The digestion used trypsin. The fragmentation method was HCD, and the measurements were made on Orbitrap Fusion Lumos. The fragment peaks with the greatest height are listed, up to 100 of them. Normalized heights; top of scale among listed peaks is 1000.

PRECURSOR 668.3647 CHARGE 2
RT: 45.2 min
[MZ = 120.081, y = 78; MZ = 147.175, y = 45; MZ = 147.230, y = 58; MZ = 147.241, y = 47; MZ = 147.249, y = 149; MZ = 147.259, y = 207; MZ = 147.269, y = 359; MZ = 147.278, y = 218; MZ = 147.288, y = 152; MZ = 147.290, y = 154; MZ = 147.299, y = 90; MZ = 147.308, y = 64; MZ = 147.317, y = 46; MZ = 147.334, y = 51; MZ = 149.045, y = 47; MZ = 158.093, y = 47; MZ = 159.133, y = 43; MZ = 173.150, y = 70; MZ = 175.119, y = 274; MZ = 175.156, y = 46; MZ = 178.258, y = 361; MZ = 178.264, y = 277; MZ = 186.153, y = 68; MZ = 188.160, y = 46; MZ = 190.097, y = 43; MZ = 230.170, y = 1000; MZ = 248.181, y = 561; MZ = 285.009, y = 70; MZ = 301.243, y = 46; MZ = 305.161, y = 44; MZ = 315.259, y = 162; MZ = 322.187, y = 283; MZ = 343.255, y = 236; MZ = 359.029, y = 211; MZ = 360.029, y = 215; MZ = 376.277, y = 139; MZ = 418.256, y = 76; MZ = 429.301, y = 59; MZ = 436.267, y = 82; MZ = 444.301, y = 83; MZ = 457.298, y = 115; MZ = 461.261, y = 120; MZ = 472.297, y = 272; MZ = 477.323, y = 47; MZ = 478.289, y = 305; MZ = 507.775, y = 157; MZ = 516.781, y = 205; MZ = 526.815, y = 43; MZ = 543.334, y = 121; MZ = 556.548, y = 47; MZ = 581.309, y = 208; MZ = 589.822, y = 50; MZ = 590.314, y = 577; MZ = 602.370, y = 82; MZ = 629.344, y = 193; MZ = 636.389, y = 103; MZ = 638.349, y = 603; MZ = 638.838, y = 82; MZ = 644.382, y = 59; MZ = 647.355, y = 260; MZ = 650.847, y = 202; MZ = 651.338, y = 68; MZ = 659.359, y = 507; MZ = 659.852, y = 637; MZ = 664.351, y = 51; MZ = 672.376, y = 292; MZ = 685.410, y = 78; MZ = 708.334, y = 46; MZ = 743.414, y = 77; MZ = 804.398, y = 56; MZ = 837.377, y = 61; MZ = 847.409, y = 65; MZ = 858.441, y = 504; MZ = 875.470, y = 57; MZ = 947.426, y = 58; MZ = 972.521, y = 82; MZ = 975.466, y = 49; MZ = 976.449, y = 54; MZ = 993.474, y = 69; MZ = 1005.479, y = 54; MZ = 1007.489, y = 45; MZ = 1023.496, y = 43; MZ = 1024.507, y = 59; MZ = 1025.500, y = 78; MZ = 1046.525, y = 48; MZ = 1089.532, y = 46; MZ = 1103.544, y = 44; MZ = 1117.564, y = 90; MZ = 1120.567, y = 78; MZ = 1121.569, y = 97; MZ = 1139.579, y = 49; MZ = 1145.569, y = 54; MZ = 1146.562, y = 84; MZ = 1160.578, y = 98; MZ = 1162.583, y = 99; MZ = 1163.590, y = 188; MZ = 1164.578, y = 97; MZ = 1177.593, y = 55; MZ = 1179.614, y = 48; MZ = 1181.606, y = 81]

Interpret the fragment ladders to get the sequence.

At charge 2+, a precursor m/z of 668.3647 gives a neutral mass of 1334.715 Da.

y series from the C-terminal end, starting value H2O + H+ (19.018):
y1 175.119: +156.101 = R
y2 322.187: +147.068 = F
y3 478.289: +156.102 = R
y? 664.351: +186.062 = tentatively W, or A + D, or E + G, order unknown
y? 993.474: +329.123 = an unresolved gap
What remains between the final y ion and the whole peptide (MH+)? 342.25 = L/I with the terminal +229.16

For the b series, read from the N-terminus and start from a proton (1.007):
b1 343.255: +342.248 = L/I with the terminal +229.16
b2 472.297: +129.042 = E
b3 543.334: +71.037 = A
b4 672.376: +129.042 = E
b5 743.414: +71.038 = A
b6 858.441: +115.027 = D
Going from the last b ion to the whole peptide (MH+ minus water): 459.27 = an unresolved gap

The matched peptide reads (+229.16)-LEAEADRFR and has a calculated mass of 1334.715 Da. Note that the steps do not separate L from I.

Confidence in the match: secure, 99%
Peaks accounted for: imm F 120.081; y1-NH3 158.093; y1 175.119; whole tag 230.170; y2-NH3 305.161; a1 315.259; y2 322.187; b1 343.255; a2 444.301; y3-NH3 461.261; b2 472.297; y3 478.289; b7++ 507.775; b3 543.334; b8++ 581.309; a4 644.382; parent-H2O++ 659.359; parent-NH3++ 659.852; y5 664.351; b4 672.376; b5 743.414; y7-NH3 847.409; b6 858.441; y8-H2O 975.466; y8-NH3 976.449; y8 993.474